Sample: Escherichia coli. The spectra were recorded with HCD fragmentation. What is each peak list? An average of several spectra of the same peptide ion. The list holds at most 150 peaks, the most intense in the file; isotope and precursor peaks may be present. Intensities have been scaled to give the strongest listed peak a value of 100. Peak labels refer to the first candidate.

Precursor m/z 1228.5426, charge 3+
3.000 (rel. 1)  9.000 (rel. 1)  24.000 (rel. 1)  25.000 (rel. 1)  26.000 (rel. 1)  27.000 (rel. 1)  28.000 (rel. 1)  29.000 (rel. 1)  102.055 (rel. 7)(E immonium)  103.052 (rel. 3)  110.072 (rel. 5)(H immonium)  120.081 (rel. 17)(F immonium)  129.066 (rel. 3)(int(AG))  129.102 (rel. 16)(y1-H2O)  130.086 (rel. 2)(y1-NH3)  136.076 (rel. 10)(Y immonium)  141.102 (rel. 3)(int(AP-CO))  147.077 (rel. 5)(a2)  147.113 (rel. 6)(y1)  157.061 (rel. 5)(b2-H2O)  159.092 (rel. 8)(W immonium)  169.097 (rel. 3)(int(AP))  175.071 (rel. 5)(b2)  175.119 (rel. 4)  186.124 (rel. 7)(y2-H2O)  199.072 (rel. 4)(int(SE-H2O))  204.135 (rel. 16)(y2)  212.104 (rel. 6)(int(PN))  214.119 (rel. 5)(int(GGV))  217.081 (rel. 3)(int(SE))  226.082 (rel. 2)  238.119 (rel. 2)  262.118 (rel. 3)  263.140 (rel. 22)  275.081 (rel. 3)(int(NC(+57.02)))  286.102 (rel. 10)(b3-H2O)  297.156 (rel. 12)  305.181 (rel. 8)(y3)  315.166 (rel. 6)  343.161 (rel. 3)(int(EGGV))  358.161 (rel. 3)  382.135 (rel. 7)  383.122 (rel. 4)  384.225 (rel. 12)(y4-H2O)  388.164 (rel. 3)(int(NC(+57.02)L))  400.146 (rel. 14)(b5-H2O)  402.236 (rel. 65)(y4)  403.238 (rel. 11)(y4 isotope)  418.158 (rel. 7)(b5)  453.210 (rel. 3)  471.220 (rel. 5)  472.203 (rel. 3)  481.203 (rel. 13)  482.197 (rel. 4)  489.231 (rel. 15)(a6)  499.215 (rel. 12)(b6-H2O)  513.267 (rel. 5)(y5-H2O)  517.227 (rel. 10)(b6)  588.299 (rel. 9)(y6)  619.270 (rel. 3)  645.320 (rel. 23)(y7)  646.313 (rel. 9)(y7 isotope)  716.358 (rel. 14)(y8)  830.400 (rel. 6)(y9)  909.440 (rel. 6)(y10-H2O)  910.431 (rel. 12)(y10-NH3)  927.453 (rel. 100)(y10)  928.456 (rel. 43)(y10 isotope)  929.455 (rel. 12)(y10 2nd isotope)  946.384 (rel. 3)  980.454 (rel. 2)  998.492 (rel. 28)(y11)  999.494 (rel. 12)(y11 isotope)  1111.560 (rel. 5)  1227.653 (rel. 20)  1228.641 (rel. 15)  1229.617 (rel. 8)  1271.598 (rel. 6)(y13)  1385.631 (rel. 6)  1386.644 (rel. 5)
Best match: SSEGGVFN(+0.98)N(+0.98)AAQVWN(+0.98)HTFYWNC(+57.02)LAPNAGGEPTGK, low; or SSEGGVFNN(+0.98)AAQVWN(+0.98)HTFYWN(+0.98)C(+57.02)LAPNAGGEPTGK, very low; or SSEGGVFN(+0.98)NAAQVWN(+0.98)HTFYWN(+0.98)C(+57.02)LAPNAGGEPTGK, very low; or SSEGGVFN(+0.98)N(+0.98)AAQVWNHTFYWN(+0.98)C(+57.02)LAPNAGGEPTGK, very low
The doubt is over which residue is modified.
From protein: Superoxide dismutase [Fe] (sodB, P0AGD3)
Protein's organism: Escherichia coli